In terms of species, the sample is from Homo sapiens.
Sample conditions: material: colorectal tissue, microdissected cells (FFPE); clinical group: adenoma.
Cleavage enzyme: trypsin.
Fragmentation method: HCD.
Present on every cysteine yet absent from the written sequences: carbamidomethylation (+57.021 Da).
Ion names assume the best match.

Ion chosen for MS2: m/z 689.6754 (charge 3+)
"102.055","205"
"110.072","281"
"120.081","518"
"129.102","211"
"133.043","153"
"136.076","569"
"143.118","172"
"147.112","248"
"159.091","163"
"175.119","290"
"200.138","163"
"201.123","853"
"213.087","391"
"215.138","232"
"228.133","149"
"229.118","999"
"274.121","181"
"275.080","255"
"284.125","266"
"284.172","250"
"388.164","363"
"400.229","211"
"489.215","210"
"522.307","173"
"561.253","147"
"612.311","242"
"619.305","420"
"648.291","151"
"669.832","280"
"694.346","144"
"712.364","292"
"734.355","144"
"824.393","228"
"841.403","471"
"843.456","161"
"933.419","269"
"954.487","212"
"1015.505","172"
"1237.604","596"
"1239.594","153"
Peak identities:
imm(E)	102.055
imm(H)	110.072
y1-H2O	129.102
imm(C(cam))	133.043
y1	147.112
int NL-CO	200.138
a2	201.123
int PD	213.087
int LT	215.138
int NL	228.133
b2	229.118
int IC	274.121
int CN	275.080
int PDA	284.125
y2	284.172
int ICN	388.164
int CNLT	489.215
y11++	619.305
y12++	669.832
y6-H2O	694.346
y6	712.364
y7	841.403
y8	954.487
y11	1237.604
Interpretation: VEICNLTPDALEEDAIHK
P(correct): 90%
PTMs: only the fixed ones
Elemental formula: C88H143N23O32S
Monoisotopic mass: 2065.9990 Da
Mass error: +2.6 ppm
Matched intensity: 68%
Backbone bonds with an ion: 8 of 17
Precursor neutral mass: 2066.004 Da
Residues the ladder does not order: V1-E2, I3-L6, P8-A10, E13-I16